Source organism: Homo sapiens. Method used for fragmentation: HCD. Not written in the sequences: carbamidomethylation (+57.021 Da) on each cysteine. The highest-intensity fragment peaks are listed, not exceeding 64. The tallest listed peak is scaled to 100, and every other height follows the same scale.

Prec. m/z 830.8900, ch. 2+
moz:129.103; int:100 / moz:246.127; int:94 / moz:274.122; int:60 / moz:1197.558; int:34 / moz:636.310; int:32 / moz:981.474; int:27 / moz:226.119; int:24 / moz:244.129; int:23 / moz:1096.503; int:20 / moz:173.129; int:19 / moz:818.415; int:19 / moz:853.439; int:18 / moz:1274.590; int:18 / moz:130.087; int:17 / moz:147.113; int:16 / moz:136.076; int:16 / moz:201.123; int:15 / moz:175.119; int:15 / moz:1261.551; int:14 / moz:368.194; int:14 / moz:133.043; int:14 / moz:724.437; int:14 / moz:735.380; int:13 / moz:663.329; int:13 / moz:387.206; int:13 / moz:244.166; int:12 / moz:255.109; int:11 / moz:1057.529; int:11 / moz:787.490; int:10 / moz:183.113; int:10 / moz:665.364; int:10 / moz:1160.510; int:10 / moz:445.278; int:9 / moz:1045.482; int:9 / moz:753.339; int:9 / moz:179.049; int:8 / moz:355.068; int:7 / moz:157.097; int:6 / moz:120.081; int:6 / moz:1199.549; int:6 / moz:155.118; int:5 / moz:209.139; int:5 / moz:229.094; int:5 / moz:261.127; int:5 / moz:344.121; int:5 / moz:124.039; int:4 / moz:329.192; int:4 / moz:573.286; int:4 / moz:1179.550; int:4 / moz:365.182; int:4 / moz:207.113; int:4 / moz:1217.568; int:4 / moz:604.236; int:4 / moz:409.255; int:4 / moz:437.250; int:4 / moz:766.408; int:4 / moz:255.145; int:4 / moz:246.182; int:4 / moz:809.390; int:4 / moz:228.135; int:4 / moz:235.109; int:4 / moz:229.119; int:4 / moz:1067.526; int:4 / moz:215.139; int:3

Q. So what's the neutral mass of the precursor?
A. Evaluating 2 × (m/z − 1.00728) gives 1659.765 Da.

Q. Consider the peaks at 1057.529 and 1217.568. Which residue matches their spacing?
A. Observed difference: 160.039. Matching residue: cysteine (C) with carbamidomethylation. Residue mass: 160.031.

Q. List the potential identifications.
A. CLIGCGFSTGYGAAVK (probable)

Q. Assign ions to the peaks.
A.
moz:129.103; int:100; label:y1-H2O / moz:246.127; int:94; label:a2 / moz:274.122; int:60; label:b2 / moz:1197.558; int:34; label:n/a / moz:636.310; int:32; label:n/a / moz:981.474; int:27; label:n/a / moz:226.119; int:24; label:n/a / moz:244.129; int:23; label:n/a / moz:1096.503; int:20; label:n/a / moz:173.129; int:19; label:n/a / moz:818.415; int:19; label:n/a / moz:853.439; int:18; label:y9 / moz:1274.590; int:18; label:y13 / moz:130.087; int:17; label:y1-NH3 / moz:147.113; int:16; label:y1 / moz:136.076; int:16; label:Imm-Y / moz:201.123; int:15; label:n/a / moz:175.119; int:15; label:n/a / moz:1261.551; int:14; label:n/a / moz:368.194; int:14; label:n/a / moz:133.043; int:14; label:a1 / moz:724.437; int:14; label:n/a / moz:735.380; int:13; label:n/a / moz:663.329; int:13; label:n/a / moz:387.206; int:13; label:b3 / moz:244.166; int:12; label:n/a / moz:255.109; int:11; label:n/a / moz:1057.529; int:11; label:y11 / moz:787.490; int:10; label:n/a / moz:183.113; int:10; label:n/a / moz:665.364; int:10; label:y7 / moz:1160.510; int:10; label:n/a / moz:445.278; int:9; label:y5 / moz:1045.482; int:9; label:n/a / moz:753.339; int:9; label:n/a / moz:179.049; int:8; label:n/a / moz:355.068; int:7; label:n/a / moz:157.097; int:6; label:n/a / moz:120.081; int:6; label:Imm-F / moz:1199.549; int:6; label:y12-H2O / moz:155.118; int:5; label:n/a / moz:209.139; int:5; label:n/a / moz:229.094; int:5; label:n/a / moz:261.127; int:5; label:n/a / moz:344.121; int:5; label:n/a / moz:124.039; int:4; label:n/a / moz:329.192; int:4; label:n/a / moz:573.286; int:4; label:n/a / moz:1179.550; int:4; label:n/a / moz:365.182; int:4; label:n/a / moz:207.113; int:4; label:n/a / moz:1217.568; int:4; label:y12 / moz:604.236; int:4; label:n/a / moz:409.255; int:4; label:n/a / moz:437.250; int:4; label:n/a / moz:766.408; int:4; label:y8 / moz:255.145; int:4; label:n/a / moz:246.182; int:4; label:y2 / moz:809.390; int:4; label:n/a / moz:228.135; int:4; label:n/a / moz:235.109; int:4; label:n/a / moz:229.119; int:4; label:n/a / moz:1067.526; int:4; label:n/a / moz:215.139; int:3; label:n/a

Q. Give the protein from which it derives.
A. All-trans-retinol dehydrogenase [NAD(+)] ADH7 (ADH7, P40394), residues 182 to 197.

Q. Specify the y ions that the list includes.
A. y1, y2, y5, y7, y8, y9, y11, y12 and y13.